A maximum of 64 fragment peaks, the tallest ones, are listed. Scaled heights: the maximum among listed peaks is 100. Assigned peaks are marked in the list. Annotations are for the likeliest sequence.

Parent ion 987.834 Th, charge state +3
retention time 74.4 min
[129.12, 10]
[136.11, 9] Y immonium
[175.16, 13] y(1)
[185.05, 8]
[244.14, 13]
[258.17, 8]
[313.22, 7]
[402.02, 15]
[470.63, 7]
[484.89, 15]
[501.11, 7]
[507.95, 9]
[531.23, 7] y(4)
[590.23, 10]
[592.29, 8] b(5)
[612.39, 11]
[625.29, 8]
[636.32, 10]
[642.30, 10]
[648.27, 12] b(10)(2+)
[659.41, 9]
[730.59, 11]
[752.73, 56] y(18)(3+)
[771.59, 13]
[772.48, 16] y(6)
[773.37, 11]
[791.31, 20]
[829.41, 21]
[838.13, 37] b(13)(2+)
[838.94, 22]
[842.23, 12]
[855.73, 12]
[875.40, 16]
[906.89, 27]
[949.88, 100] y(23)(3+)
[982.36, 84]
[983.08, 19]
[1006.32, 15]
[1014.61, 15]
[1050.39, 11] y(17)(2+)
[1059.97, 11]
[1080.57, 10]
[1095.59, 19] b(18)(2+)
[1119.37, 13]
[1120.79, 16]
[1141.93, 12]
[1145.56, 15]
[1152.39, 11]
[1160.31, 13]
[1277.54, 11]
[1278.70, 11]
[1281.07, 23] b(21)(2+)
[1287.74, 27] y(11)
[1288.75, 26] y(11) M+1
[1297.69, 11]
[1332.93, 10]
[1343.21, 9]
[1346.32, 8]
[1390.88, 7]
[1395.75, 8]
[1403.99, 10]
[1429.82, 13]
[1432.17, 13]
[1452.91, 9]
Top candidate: DEFAEDRIYRHLEPALAYQLELNR [almost certain]
Matched intensity: 35% | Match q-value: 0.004 | From protein: acetyl-CoA carboxylase (LOC108715603, A0A1L8HZX3) | Taxon: Xenopus laevis

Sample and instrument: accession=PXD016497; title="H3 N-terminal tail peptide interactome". The sample under study is from Xenopus laevis. Peptides were produced with trypsin as the protease. Instrument: Orbitrap Fusion; fragmentation: HCD. Low-resolution MS/MS; allow 0.5 m/z on fragment masses.